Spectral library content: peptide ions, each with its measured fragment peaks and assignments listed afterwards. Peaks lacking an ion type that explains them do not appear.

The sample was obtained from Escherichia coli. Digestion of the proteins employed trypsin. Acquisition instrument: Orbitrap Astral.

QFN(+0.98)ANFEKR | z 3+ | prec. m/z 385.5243
120.08;100 <Imm-F>
440.22;77 <y7²⁺>
382.71;45 <y6²⁺>
379.52;44 <precursor-H2O³⁺>
579.32;34 <y4>
303.21;32 <y2>
432.26;32 <y3>
431.21;31 <y7-H2O²⁺>
347.19;30 <y5²⁺>
693.37;25 <y5>
431.71;23 <y7-NH3²⁺>
159.08;20 <internal N(+0.98)A-CO>
175.12;20 <y1>
290.17;18 <y4²⁺>
558.23;16 <b5-H2O>
444.19;16 <b4-H2O>
373.15;15 <b3-H2O>
338.67;13 <y5-NH3²⁺>
374.19;13 <y6-NH3²⁺>
259.11;13 <b2-NH3>
676.34;12 <y5-NH3>
187.07;11 <internal N(+0.98)A>
258.12;8 <b2-H2O>
764.40;8 <y6>
414.24;8 <y3-H2O>
513.75;7 <y8²⁺>
158.09;6 <y1-NH3>
248.14;6 <a2>
301.11;5 <internal N(+0.98)AN>
234.12;4 <internal NF-CO>
262.12;4 <internal NF>
342.84;3 <y8³⁺>
705.30;3 <b6-H2O>
112.09;3 <Imm-R-NH3>
263.10;3 <internal FN(+0.98)>
879.43;3 <y7>
504.75;3 <y8-H2O²⁺>
143.60;2 <y2-NH3²⁺>
P(correct): 0.98

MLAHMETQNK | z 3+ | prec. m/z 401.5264
444.20;100 <y7²⁺>
536.26;65 <y9²⁺>
217.14;62 <a2>
750.34;56 <y6>
479.72;38 <y8²⁺>
110.07;35 <Imm-H>
209.10;33 <internal AH>
129.10;29 <y1-H2O>
322.19;29 <internal LAH>
619.30;22 <y5>
490.26;20 <y4>
261.16;15 <y2>
147.11;14 <y1>
269.11;10 <internal HM>
340.14;10 <internal AHM>
227.12;9 <b4²⁺>
P(correct): 0.99